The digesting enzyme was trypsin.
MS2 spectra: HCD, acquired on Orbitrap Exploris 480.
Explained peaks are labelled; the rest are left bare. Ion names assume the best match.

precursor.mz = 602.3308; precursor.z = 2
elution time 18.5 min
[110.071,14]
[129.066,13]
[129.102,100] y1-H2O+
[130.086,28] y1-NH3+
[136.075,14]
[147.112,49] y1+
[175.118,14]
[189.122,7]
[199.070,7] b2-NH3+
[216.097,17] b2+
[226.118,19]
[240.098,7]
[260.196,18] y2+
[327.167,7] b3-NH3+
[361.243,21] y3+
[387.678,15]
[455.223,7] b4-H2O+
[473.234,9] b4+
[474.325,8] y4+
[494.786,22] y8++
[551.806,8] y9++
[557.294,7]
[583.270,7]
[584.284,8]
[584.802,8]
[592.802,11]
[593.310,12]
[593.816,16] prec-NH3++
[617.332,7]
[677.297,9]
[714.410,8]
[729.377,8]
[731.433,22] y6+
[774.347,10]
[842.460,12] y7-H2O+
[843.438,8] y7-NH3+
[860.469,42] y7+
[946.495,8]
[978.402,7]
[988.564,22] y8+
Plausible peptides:
#1 TNKEQEITIK, probability 99%
Precursor mass error: -3.0 ppm
Bond coverage: 8 of 9
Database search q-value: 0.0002
Stretches of unproven order: Q5-E6